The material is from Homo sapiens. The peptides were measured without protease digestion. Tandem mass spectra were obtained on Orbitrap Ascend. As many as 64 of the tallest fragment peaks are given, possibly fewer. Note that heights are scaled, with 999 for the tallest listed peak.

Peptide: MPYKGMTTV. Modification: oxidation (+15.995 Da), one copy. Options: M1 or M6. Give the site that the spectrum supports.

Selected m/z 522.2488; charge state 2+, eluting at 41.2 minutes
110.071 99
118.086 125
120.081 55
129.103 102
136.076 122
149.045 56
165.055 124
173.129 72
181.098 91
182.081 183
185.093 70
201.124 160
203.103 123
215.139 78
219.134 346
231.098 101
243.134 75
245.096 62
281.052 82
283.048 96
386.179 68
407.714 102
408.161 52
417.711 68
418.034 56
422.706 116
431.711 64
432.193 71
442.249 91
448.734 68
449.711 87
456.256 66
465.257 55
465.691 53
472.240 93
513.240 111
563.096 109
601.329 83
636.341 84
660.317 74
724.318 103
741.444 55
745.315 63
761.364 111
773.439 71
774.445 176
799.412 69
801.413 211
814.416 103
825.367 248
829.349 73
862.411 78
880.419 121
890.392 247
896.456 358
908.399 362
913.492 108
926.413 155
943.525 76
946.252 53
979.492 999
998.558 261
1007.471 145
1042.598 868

The position is M1, as in M(ox)PYKGMTTV. ion(s): y6 at 636.341, y7 at 799.412 and y8 at 896.456 | fits: M1 | does not fit: M6.

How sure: 0.99
Peak assignments:
mz,ion
118.086,y1
219.134,y2
636.341,y6
799.412,y7
896.456,y8
448.734,y8++
245.096,b2
408.161,b3
724.318,b6
825.367,b7
926.413,b8
201.124,y2-H2O
181.098,b2-CH4SO
660.317,b6-CH4SO
761.364,b7-CH4SO
862.411,b8-CH4SO
908.399,b8-H2O
513.240,prec-H2O++
136.076,imm Y